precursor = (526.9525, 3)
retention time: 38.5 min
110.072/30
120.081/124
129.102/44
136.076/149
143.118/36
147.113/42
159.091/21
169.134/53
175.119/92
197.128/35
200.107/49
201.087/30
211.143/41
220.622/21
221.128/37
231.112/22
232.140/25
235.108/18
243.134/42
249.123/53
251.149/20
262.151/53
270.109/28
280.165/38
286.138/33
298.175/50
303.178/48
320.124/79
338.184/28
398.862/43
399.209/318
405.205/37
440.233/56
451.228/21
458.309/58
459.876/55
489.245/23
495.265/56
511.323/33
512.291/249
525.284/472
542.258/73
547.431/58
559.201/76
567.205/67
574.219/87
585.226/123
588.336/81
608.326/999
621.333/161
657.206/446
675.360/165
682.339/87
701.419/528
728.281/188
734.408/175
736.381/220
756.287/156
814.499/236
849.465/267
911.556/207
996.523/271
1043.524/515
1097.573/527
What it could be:
1. VADPVTFLQPAHAGR (confident)
Modifications: none | Molecular formula: C71H111N21O20 | Monoisotopic mass: 1577.8314 Da | Error: +2.7 ppm | Intensity explained: 33% | Backbone bonds with an ion: 10 of 14 | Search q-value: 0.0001 | Protein match: Uncharacterized protein (CHLRE_09g396438v5, A0A2K3DEL6) | Residues: 1024-1038 | Species: Chlamydomonas reinhardtii | Order not shown by the fragments: V1-D3, P4-V5, P10-A11
Fragment annotation: 110.072 (imm(H)), 120.081 (imm(F)), 143.118 (a2), 175.119 (y1), 220.622 (y4++), 232.140 (y2), 280.165 (internal PVT-H2O), 286.138 (b3), 298.175 (internal PVT), 303.178 (y3), 440.233 (y4), 608.326 (y6), 736.381 (y7), 849.465 (y8), 996.523 (y9), 1097.573 (y10)
Probable co-eluting peptide: AAPLLEQALK, charge 2, m/z 527.32; its peaks: 147.113 (y1), 588.336 (y5), 701.419 (y6), 814.499 (y7), 911.556 (y8)

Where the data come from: Derived from Chlamydomonas reinhardtii. Experimental condition: material: cells, membrane-enriched pellet; treatment: control (UV-B blocked); time: 16 h; medium: High Salt Medium. The protease here was trypsin. Tandem mass spectra were obtained on Q Exactive HF.